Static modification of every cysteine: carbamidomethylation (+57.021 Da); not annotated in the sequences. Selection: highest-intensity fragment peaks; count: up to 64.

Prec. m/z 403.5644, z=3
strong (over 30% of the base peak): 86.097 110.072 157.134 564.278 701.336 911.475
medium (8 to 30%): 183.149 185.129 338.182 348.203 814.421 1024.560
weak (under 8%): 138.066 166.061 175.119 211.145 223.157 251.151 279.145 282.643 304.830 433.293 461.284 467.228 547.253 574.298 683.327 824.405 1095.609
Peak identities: 86.097 is immonium L/I, 110.072 is immonium H, 157.134 is a2, 175.119 is y1, 183.149 is int LP-CO, 185.129 is b2, 211.145 is int LP, 223.157 is int LH-CO, 251.151 is int LH, 282.643 is y4++, 338.182 is y2, 348.203 is int PLH, 461.284 is int LPLH, 467.228 is y3, 547.253 is y4-NH3, 564.278 is y4, 574.298 is int PLHPE, 683.327 is y5-H2O, 701.336 is y5, 814.421 is y6, 911.475 is y7, 1024.560 is y8
Candidate: LALPLHPEYR
Probability correct: 0.99
PTMs: none | Elemental formula: C57H89N15O14 | Error: +0.0 ppm | Matched intensity: 96% | Bond coverage: 8 of 9 | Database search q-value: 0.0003

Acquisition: Species: Enterobacter cloacae. Sample details: strain: ATCC 23355; material: cell lysate; extract: streptavidin enrichment of click-labelled proteins. Digestion: trypsin. Recorded on Q Exactive Plus. Where isotope peaks gave a fragment's charge, it was converted to its singly charged m/z.